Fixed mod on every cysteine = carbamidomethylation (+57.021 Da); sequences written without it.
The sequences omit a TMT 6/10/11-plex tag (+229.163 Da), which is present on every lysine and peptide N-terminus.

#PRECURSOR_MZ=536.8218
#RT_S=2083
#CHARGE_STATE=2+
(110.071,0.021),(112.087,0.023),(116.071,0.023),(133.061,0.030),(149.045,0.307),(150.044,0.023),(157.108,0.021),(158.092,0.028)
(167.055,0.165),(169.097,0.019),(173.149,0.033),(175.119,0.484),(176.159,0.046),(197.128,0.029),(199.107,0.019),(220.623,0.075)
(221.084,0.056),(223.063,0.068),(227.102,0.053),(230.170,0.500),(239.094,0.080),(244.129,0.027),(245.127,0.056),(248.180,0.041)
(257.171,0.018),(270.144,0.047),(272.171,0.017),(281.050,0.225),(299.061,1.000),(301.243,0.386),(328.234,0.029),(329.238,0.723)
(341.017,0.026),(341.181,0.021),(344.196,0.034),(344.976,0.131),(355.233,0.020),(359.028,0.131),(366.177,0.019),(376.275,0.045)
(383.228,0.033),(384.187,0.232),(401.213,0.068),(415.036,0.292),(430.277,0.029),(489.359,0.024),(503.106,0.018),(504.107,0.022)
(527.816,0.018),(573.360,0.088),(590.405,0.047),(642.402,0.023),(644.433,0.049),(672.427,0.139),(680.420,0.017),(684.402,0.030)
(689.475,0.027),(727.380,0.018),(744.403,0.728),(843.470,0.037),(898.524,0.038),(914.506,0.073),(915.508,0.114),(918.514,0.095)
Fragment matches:
- 175.119: y1+
- 401.213: y3+
- 744.403: y6+
- 329.238: b1+
- 573.360: b3+
- 672.427: b4+
- 898.524: b6+
- 157.108: y1-H2O+
- 158.092: y1-NH3+
- 384.187: y3-NH3+
- 727.380: y6-NH3+
- 301.243: a1+
- 644.433: a4+
- 527.816: precursor-H2O++
- 197.128: int. VP
- 199.107: int. PE-CO
- 227.102: int. PE
- 245.127: int. PF
- 344.196: int. PFV
- 112.087: immonium R-NH3
- 230.170: intact tag
Leading candidate: VPFVPER
How sure: leaning, 80%
Next best: anything else, doubtful, 20%
Observed mass: 1071.629 Da

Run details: This one is from Oceanidesulfovibrio marinus. Sample details: run type: fraction series; strain: CS1; material: cells. Cleaved with trypsin. Peptides were fragmented with HCD and the spectra were recorded on Q Exactive Plus.